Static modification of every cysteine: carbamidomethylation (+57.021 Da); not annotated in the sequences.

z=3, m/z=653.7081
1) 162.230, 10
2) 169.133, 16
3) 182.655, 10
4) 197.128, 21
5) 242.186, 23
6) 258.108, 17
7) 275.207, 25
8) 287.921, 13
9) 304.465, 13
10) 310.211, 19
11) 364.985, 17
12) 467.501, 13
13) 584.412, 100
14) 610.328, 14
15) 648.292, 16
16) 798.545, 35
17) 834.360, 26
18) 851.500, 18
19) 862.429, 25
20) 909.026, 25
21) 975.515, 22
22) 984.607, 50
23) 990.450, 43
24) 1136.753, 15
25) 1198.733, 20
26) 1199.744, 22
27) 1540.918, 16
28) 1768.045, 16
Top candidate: AADFDKITLGETLPVLKK - 0.99
Mods: none | Molecular formula: C90H151N21O27 | Precursor error: -3.2 ppm | Matched intensity: 69%
Marked peaks:
1) 162.230, 10 (?)
2) 169.133, 16 (int(PV-CO))
3) 182.655, 10 (?)
4) 197.128, 21 (int(PV))
5) 242.186, 23 (int(KI))
6) 258.108, 17 (b3)
7) 275.207, 25 (y2)
8) 287.921, 13 (?)
9) 304.465, 13 (?)
10) 310.211, 19 (int(LPV))
11) 364.985, 17 (?)
12) 467.501, 13 (?)
13) 584.412, 100 (y5)
14) 610.328, 14 (?)
15) 648.292, 16 (b6)
16) 798.545, 35 (y7)
17) 834.360, 26 (?)
18) 851.500, 18 (y15^2)
19) 862.429, 25 (b8)
20) 909.026, 25 (y16^2)
21) 975.515, 22 (b9)
22) 984.607, 50 (y9)
23) 990.450, 43 (?)
24) 1136.753, 15 (?)
25) 1198.733, 20 (y11)
26) 1199.744, 22 (y11 13C)
27) 1540.918, 16 (?)
28) 1768.045, 16 (?)

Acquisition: Sampled organism(s): Flavobacterium johnsoniae UW101. The sample: strain: UW101; extract: SDS-PAGE gel bands, trypsin digest. enzyme=trypsin. Data were collected on Orbitrap Fusion Lumos.